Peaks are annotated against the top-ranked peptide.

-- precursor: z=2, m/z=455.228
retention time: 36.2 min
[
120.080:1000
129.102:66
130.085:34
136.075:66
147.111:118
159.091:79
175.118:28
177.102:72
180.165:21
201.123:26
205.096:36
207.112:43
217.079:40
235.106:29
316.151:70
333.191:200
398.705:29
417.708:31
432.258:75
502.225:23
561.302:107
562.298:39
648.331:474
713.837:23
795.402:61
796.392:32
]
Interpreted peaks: y1 +K 147.111, y2 +W 333.191, y3 +V 432.258, y4 +E 561.302, y5 +S 648.331, y6 +F 795.402, y1-H2O 129.102, y1-NH3 130.085, y7-H2O++ 417.708, GF-CO internal 177.102, GF internal 205.096, FS-CO internal 207.112, FS internal 235.106, SEV internal 316.151, SEVW internal 502.225, immonium F 120.080, immonium W 159.091
Call: GGFSEVWK (confidence 99%)
Calculated monoisotopic mass: 908.4392 Da | Share of listed intensity explained: 89% | Bond coverage: 6 of 7 | Protein's organism: Caenorhabditis elegans | Observed mass: 908.441 Da

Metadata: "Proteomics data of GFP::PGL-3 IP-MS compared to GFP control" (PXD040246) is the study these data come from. In terms of species, the sample is from Caenorhabditis elegans. Recorded for this sample: material: embryos; treatment: heat stress (26 °C); extract: GFP-Trap immunoprecipitation. Peptides were generated by digestion with trypsin. Fragment spectra were generated by HCD and measured on Orbitrap Exploris 480.